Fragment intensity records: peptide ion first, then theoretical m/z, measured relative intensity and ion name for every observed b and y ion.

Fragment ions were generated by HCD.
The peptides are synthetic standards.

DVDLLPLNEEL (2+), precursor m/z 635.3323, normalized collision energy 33
m=132.102;h=264 y1
m=215.103;h=263 b2
m=261.145;h=36 y2
m=330.130;h=999 b3
m=443.214;h=497 b4
m=504.230;h=76 y4
m=556.298;h=104 b5
m=653.350;h=24 b6
m=714.367;h=495 y6
m=827.451;h=63 y7
m=1009.520;h=28 b9

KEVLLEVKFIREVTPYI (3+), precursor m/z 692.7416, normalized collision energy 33
m=132.102;h=681 y1
m=258.145;h=166 b2
m=295.165;h=363 y2
m=357.213;h=258 b3
m=392.218;h=543 y3
m=470.297;h=240 b4
m=493.266;h=82 y4
m=583.381;h=218 b5
m=678.424;h=46 b11²⁺
m=712.424;h=334 b6
m=742.945;h=154 b12²⁺
m=792.480;h=281 b13²⁺
m=811.492;h=257 b7
m=843.003;h=999 b14²⁺
m=860.506;h=52 y14²⁺
m=877.478;h=70 y7
m=891.530;h=89 b15²⁺
m=910.040;h=69 y15²⁺
m=973.062;h=335 b16²⁺
m=974.561;h=72 y16²⁺
m=990.562;h=136 y8
m=1137.630;h=233 y9
m=1265.725;h=66 y10

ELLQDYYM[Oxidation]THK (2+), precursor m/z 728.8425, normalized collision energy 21
m=147.113;h=383 y1
m=243.134;h=909 b2
m=356.218;h=265 b3
m=484.277;h=228 b4
m=551.237;h=362 y8²⁺
m=599.304;h=278 b5
m=607.779;h=984 y9²⁺
m=664.321;h=232 y10²⁺
m=695.318;h=506 y5
m=858.381;h=557 y6
m=973.408;h=999 y7
m=1101.467;h=764 y8
m=1214.551;h=394 y9

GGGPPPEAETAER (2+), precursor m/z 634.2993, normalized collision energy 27
m=115.050;h=3 b2
m=172.072;h=19 b3
m=175.119;h=24 y1
m=269.124;h=248 b4
m=304.162;h=10 y2
m=366.177;h=157 b5
m=375.199;h=18 y3
m=451.714;h=54 y8²⁺
m=463.230;h=8 b6
m=476.246;h=46 y4
m=500.241;h=309 y9²⁺
m=548.767;h=999 y10²⁺
m=577.278;h=181 y11²⁺
m=592.273;h=24 b7
m=605.289;h=60 y5
m=605.789;h=12 y12²⁺
m=663.310;h=19 b8
m=676.326;h=82 y6
m=792.352;h=12 b9
m=805.369;h=32 y7
m=893.400;h=6 b10
m=902.421;h=463 y8
m=964.437;h=3 b11
m=999.474;h=754 y9
m=1093.480;h=6 b12
m=1096.527;h=19 y10

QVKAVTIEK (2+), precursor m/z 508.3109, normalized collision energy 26
m=147.113;h=485 y1
m=228.134;h=191 b2
m=276.155;h=329 y2
m=389.239;h=87 y3
m=394.747;h=193 y7²⁺
m=490.287;h=408 y4
m=589.356;h=223 y5
m=627.382;h=89 b6
m=660.393;h=542 y6
m=788.488;h=999 y7
m=869.509;h=128 b8

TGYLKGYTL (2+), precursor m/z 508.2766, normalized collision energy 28
m=132.102;h=873 y1
m=159.076;h=666 b2
m=233.150;h=634 y2
m=322.140;h=759 b3
m=429.242;h=243 y7²⁺
m=435.224;h=260 b4
m=442.729;h=128 b8²⁺
m=563.319;h=307 b5
m=581.329;h=647 y5
m=620.340;h=111 b6
m=694.413;h=999 y6
m=783.404;h=721 b7
m=857.477;h=874 y7
m=884.451;h=864 b8
m=914.498;h=556 y8

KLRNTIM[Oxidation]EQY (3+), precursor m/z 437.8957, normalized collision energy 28
m=182.081;h=875 y1
m=307.193;h=27 b5²⁺
m=363.735;h=234 b6²⁺
m=437.252;h=971 b7²⁺
m=501.774;h=999 b8²⁺
m=565.803;h=546 b9²⁺
m=613.378;h=37 b5
m=726.462;h=174 b6
m=873.497;h=40 b7
m=1002.540;h=48 b8

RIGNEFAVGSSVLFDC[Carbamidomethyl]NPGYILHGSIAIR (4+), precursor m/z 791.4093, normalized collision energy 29
m=175.119;h=122 y1
m=359.188;h=39 b6²⁺
m=359.240;h=50 y3
m=394.706;h=189 b7²⁺
m=444.240;h=295 b8²⁺
m=472.751;h=218 b9²⁺
m=516.267;h=100 b10²⁺
m=524.277;h=35 y14³⁺
m=570.299;h=98 b5
m=609.317;h=42 b12²⁺
m=611.642;h=73 y16³⁺
m=616.378;h=187 y6
m=648.875;h=359 y12²⁺
m=682.359;h=34 y18³⁺
m=705.896;h=132 y13²⁺
m=711.370;h=68 y19³⁺
m=717.368;h=131 b6
m=739.394;h=77 b14²⁺
m=740.381;h=42 y20³⁺
m=753.437;h=206 y7
m=785.912;h=258 y14²⁺
m=788.405;h=544 b7
m=792.411;h=970 y22³⁺
m=843.425;h=525 y15²⁺
m=866.521;h=163 y8
m=887.473;h=309 b8
m=916.959;h=999 y16²⁺
m=944.495;h=122 b9
m=973.501;h=653 y17²⁺
m=979.605;h=95 y9
m=1023.035;h=97 y18²⁺
m=1031.527;h=78 b10
m=1066.552;h=61 y19²⁺
m=1118.559;h=124 b11
m=1138.578;h=84 y21²⁺
m=1217.627;h=218 b12
m=1296.742;h=185 y12
m=1330.711;h=74 b13

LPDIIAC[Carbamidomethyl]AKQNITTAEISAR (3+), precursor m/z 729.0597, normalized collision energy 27
m=175.119;h=85 y1
m=211.144;h=159 b2
m=326.171;h=558 b3
m=333.188;h=63 y3
m=439.255;h=535 b4
m=446.272;h=170 y4
m=552.339;h=194 b5
m=575.315;h=228 y5
m=612.824;h=142 b11²⁺
m=623.376;h=69 b6
m=646.352;h=217 y6
m=666.367;h=81 y12²⁺
m=669.366;h=235 b12²⁺
m=701.886;h=352 y13²⁺
m=719.890;h=103 b13²⁺
m=747.400;h=540 y7
m=781.901;h=327 y14²⁺
m=817.420;h=879 y15²⁺
m=848.447;h=999 y8
m=854.444;h=88 b8
m=870.453;h=117 b16²⁺
m=873.962;h=809 y16²⁺
m=930.504;h=251 y17²⁺
m=961.531;h=155 y9
m=988.018;h=542 y18²⁺
m=1036.544;h=225 y19²⁺
m=1075.574;h=199 y10
m=1203.633;h=95 y11

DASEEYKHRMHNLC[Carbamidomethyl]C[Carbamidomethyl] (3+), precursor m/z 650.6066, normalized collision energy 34
m=179.048;h=999 y1
m=187.071;h=434 b2
m=274.103;h=73 b3
m=339.079;h=569 y2
m=403.146;h=28 b4
m=452.163;h=48 y3
m=532.189;h=42 b5
m=564.236;h=60 y8²⁺
m=566.206;h=25 y4
m=628.284;h=74 y9²⁺
m=692.807;h=136 b11²⁺
m=703.265;h=47 y5
m=709.816;h=89 y10²⁺
m=749.828;h=321 b12²⁺
m=774.337;h=110 y11²⁺
m=806.370;h=145 b13²⁺
m=834.306;h=37 y6
m=838.858;h=83 y12²⁺
m=882.374;h=293 y13²⁺
m=886.386;h=49 b14²⁺
m=990.407;h=77 y7
m=1127.466;h=126 y8
m=1255.561;h=32 y9

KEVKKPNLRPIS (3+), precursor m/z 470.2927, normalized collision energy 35
m=106.050;h=830 y1
m=219.134;h=56 y2
m=258.145;h=96 b2
m=316.187;h=47 y3
m=357.213;h=127 b3
m=398.737;h=304 y7²⁺
m=462.785;h=321 y8²⁺
m=472.288;h=51 y4
m=485.308;h=114 b4
m=526.832;h=239 y9²⁺
m=576.367;h=394 y10²⁺
m=585.372;h=115 y5
m=640.888;h=794 y11²⁺
m=699.415;h=170 y6
m=796.468;h=999 y7
m=924.562;h=137 y8

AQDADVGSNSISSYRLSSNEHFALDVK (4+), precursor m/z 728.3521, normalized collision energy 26
m=147.113;h=309 y1
m=200.103;h=957 b2
m=246.181;h=998 y2
m=315.130;h=586 b3
m=361.208;h=52 y3
m=386.167;h=164 b4
m=415.232;h=70 y7²⁺
m=474.292;h=56 y4
m=501.194;h=106 b5
m=545.329;h=73 y5
m=600.262;h=319 b6
m=685.016;h=70 y18³⁺
m=692.398;h=90 y6
m=723.031;h=231 y19³⁺
m=752.041;h=250 y20³⁺
m=771.049;h=999 y21³⁺
m=804.071;h=487 y22³⁺
m=842.414;h=288 y23³⁺
m=866.093;h=163 y24³⁺
m=883.447;h=168 y15²⁺
m=904.435;h=423 y25³⁺
m=926.963;h=738 y16²⁺
m=983.505;h=230 y17²⁺
m=1027.021;h=181 y18²⁺
m=1084.043;h=319 y19²⁺
m=1127.559;h=210 y20²⁺
m=1156.069;h=753 y21²⁺
m=1205.604;h=78 y22²⁺
m=1263.117;h=56 y23²⁺